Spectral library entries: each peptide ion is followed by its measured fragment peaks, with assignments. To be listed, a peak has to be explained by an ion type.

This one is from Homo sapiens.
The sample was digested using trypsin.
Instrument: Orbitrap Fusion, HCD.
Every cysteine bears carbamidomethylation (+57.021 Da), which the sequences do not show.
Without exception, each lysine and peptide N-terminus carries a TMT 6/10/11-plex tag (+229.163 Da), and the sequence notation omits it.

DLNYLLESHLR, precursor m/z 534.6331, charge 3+
[
(102.055 1) <imm E>
(110.071 3) <imm H>
(136.076 57) <imm Y>
(175.119 10) <y1+>
(213.135 2) <y3++>
(215.139 2) <internal LE-CO>
(225.098 2) <internal SH>
(230.170 3) <intact tag>
(243.134 2) <internal LE>
(256.650 4) <y4++>
(288.203 5) <y2+>
(312.167 3) <y5-H2O++>
(321.172 2) <y5++>
(336.131 2) <internal ESH-H2O>
(338.182 1) <internal SHL>
(345.197 7) <b1+>
(354.141 2) <internal ESH>
(377.714 6) <y6++>
(408.234 2) <y3-NH3+>
(425.263 6) <y3+>
(430.287 2) <a2+>
(458.281 13) <b2+>
(467.224 3) <internal LESH>
(495.268 3) <y4-NH3+>
(512.294 33) <y4+>
(544.328 4) <a3+>
(572.324 100) <b3+>
(623.327 6) <y5-H2O+>
(641.337 59) <y5+>
(707.393 24) <a4+>
(718.362 2) <b4-NH3+>
(735.388 94) <b4+>
(754.421 88) <y6+>
(820.478 4) <a5+>
(831.446 3) <b5-NH3+>
(848.472 28) <b5+>
(867.505 16) <y7+>
(961.555 4) <b6+>
(1030.571 2) <y8+>
(1090.595 2) <b7+>
]
Conf.: 99%

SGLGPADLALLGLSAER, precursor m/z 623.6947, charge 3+
[
(175.119 14) <y1+>
(201.123 3) <internal LS>
(229.118 2) <internal DL>
(230.170 5) <intact tag>
(284.124 13) <internal PAD>
(287.135 3) <y2-NH3+>
(304.161 2) <y2+>
(341.145 11) <internal GPAD>
(375.199 7) <y3+>
(445.204 2) <y4-NH3+>
(462.231 15) <y4+>
(487.308 17) <b3+>
(544.329 32) <b4+>
(575.316 13) <y5+>
(614.331 3) <y6-H2O+>
(614.842 3) <y12++>
(632.336 92) <y6+>
(712.420 7) <b6+>
(745.421 45) <y7+>
(827.446 100) <b7+>
(858.506 28) <y8+>
(929.542 17) <y9+>
(940.528 12) <b8+>
(983.572 3) <a9+>
(1011.568 37) <b9+>
(1042.627 2) <y10+>
(1124.652 10) <b10+>
]
Conf.: 99%

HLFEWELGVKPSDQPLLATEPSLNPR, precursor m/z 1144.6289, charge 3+
[
(230.170 65) <intact tag>
(255.144 9) <y2-NH3+>
(272.172 13) <y2+>
(339.234 12) <a1+>
(367.229 48) <b1+>
(369.187 9) <y3-NH3+>
(480.313 41) <b2+>
(627.380 16) <b3+>
(683.384 68) <y6+>
(756.424 32) <b4+>
(812.427 9) <y7+>
(849.492 90) <b10++>
(913.476 19) <y8+>
(984.511 35) <y9+>
(999.048 100) <b13++>
(1046.583 33) <y17++>
(1063.079 31) <b14++>
(1071.544 33) <b6+>
(1097.595 20) <y10+>
(1124.622 18) <y19++>
(1138.631 12) <precursor-H2O+++>
(1138.958 38) <precursor-NH3+++>
(1168.148 17) <b16++>
(1181.164 10) <y20++>
(1184.632 20) <b7+>
(1224.678 14) <b17++>
(1241.654 20) <b8+>
(1245.689 8) <y21++>
(1307.729 57) <y12+>
(1338.733 12) <y22++>
(1339.228 27) <y22++ 13C>
(1340.720 22) <b9+>
(1366.742 12) <b20-NH3++>
(1375.258 11) <b20++>
(1403.266 11) <y23++>
(1418.763 24) <y13-NH3+>
(1435.792 72) <y13+>
(1476.796 14) <y24++>
(1533.335 18) <y25++>
(1550.820 8) <y14+>
(1697.971 9) <b10+>
(1734.900 60) <y16+>
]
Conf.: 99%

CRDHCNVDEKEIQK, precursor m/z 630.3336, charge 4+
[
(110.071 16) <imm H>
(230.170 42) <intact tag>
(331.168 63) <b3++>
(376.275 17) <y1+>
(504.336 26) <y2+>
(536.732 10) <b6++>
(552.363 12) <y5++>
(591.626 8) <b10+++>
(616.886 57) <y6++>
(625.831 35) <precursor-H2O++++>
(626.078 100) <precursor-NH3++++>
(626.330 84) <precursor-NH3++++ 13C>
(634.641 20) <b11+++>
(643.782 52) <b8++>
(661.331 9) <b3+>
(672.328 7) <b12+++>
(674.396 23) <y7++>
(708.300 8) <b9++>
(715.019 7) <b13+++>
(723.936 18) <y8++>
(746.462 12) <y4+>
(772.444 7) <y9-NH3++>
(780.957 20) <y9++>
(852.445 6) <y10-NH3++>
(860.966 14) <y10++>
(929.499 35) <y11++>
]
Conf.: 99%

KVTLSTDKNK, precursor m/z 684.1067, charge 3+
[
(230.170 100) <intact tag>
(376.275 23) <y1+>
(424.292 99) <y3++>
(473.291 10) <y2-NH3+>
(490.319 10) <y2+>
(532.329 10) <y5++>
(575.845 22) <y6++>
(587.429 25) <b1+>
(678.102 51) <precursor-H2O+++>
(732.447 34) <y9++>
(781.003 16) <b8++>
(838.021 15) <b9++>
(900.632 12) <b4+>
(962.604 8) <y4+>
(1150.688 11) <y6+>
(1203.735 81) <b7+>
]
Conf.: 99%